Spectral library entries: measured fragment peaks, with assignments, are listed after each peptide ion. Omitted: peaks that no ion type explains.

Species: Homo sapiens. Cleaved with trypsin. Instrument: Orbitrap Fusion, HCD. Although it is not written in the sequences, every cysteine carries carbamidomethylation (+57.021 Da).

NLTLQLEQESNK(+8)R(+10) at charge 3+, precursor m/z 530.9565
185.13 [229] y1
200.14 [1000] a2
228.13 [215] b2
343.20 [118] internal TLQ
511.28 [187] y8(2+)
522.31 [293] y4
566.30 [251] y9-H2O(2+)
566.79 [514] y9-NH3(2+)
575.30 [359] y9(2+)
631.84 [194] y10(2+)
651.35 [236] y5
682.37 [537] y11(2+)
779.42 [485] y6
908.46 [666] y7
1021.53 [827] y8
1149.60 [193] y9
Confidence: almost certain

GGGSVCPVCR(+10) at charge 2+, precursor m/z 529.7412
133.04 [55] immonium C(cam)
185.13 [52] y1
241.09 [136] b4-H2O
259.10 [72] b4
340.16 [69] b5-H2O
345.16 [68] y2
351.16 [92] y5(2+)
357.16 [40] internal VCP
541.28 [774] y4
684.28 [47] y5-NH3
701.31 [1000] y5
800.38 [238] y6
887.41 [43] y7
Confidence: almost certain